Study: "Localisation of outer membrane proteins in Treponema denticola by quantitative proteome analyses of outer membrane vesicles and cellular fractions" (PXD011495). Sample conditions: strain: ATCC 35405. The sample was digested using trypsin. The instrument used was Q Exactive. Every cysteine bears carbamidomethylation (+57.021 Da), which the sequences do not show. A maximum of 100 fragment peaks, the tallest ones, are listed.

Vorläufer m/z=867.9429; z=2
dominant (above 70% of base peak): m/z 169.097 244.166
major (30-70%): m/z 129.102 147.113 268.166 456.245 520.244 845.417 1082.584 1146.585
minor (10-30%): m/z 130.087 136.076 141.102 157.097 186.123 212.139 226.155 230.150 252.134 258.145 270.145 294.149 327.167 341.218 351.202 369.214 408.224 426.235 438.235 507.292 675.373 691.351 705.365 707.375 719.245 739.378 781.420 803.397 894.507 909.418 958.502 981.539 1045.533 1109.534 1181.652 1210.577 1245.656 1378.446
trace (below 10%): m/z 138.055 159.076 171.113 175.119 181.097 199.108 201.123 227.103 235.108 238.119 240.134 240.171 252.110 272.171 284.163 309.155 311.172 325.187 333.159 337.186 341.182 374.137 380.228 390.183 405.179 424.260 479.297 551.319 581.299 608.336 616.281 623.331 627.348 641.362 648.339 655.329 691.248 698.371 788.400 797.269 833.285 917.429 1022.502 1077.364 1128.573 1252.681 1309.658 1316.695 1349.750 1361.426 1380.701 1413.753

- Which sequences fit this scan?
    VGTPAVTSLGM(ox)GKPEM(ox)K	99%

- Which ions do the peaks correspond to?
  [(147.11, "y1"), (294.15, "y2"), (520.24, "y4"), (648.34, "y5"), (705.37, "y6"), (909.42, "y8"), (1022.50, "y9"), (1109.53, "y10"), (1210.58, "y11"), (1309.66, "y12"), (655.33, "y12++"), (739.38, "y14++"), (157.10, "b2"), (258.15, "b3"), (426.24, "b5"), (130.09, "y1-NH3"), (405.18, "y3-H2O"), (456.25, "y4-CH4SO"), (641.36, "y6-CH4SO"), (788.40, "y7-CH4SO"), (845.42, "y8-CH4SO"), (958.50, "y9-CH4SO"), (1045.53, "y10-CH4SO"), (1146.59, "y11-CH4SO"), (1245.66, "y12-CH4SO"), (623.33, "y12-CH4SO++"), (1316.70, "y13-CH4SO"), (707.38, "y14-CH4SO++"), (240.13, "b3-H2O"), (337.19, "b4-H2O"), (408.22, "b5-H2O"), (507.29, "b6-H2O"), (608.34, "b7-H2O"), (129.10, "a2"), (230.15, "a3"), (252.13, "internal-TPA-H2O"), (268.17, "internal-PAV"), (270.15, "internal-TPA"), (327.17, "internal-GTPA"), (333.16, "internal-M(ox)GK"), (369.21, "internal-TPAV"), (374.14, "internal-PEM(ox)"), (390.18, "internal-GM(ox)GK")]